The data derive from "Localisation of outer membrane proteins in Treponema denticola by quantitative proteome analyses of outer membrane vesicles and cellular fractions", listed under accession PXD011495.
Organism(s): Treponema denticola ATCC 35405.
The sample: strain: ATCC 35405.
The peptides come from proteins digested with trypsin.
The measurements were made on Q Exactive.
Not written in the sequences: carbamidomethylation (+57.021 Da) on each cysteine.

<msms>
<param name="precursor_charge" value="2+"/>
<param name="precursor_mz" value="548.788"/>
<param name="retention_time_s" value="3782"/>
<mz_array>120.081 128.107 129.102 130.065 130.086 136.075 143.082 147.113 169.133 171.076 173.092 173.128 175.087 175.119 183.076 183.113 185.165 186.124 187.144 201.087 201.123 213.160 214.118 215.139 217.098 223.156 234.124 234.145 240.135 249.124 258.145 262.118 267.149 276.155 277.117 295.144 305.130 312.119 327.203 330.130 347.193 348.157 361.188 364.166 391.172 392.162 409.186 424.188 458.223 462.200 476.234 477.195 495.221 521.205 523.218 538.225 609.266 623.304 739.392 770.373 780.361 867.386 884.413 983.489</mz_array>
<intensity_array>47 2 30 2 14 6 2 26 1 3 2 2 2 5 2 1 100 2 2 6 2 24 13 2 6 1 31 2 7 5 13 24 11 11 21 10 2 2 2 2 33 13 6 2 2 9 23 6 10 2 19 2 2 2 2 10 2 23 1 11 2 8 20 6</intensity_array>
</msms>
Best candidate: IVNFFEAEK
Confidence: very high, 99%
PTMs: none
Chemical formula: C52H77N11O15
Theoretical neutral mass: 1095.5601 Da
Share of listed intensity explained: 88%
Bonds covered: 8 of 8
Fragment annotation: a2+ (185.17); immonium F (120.08); y3+ (347.19); int NF-CO (234.12); y1-H2O+ (129.10); y1+ (147.11); int NF (262.12); b2+ (213.16); y5+ (623.30); int NFF (409.19); int FE (277.12); y7+ (884.41); y4+ (476.23); y1-NH3+ (130.09); int FEA (348.16); int VN (214.12); y2-H2O+ (258.15); int FF-CO (267.15); y6+ (770.37); y2+ (276.16); y4-H2O+ (458.22); int FF (295.14); y7-NH3+ (867.39); int EA (201.09); int FFE (424.19); y8+ (983.49); int VNF (361.19); int FE-CO (249.12); int EA-H2O (183.08); b3+ (327.20); int EAE (330.13); int EA-CO (173.09); int EAE-H2O (312.12); int FFEA (495.22); int FEAE (477.20); int VN-CO (186.12)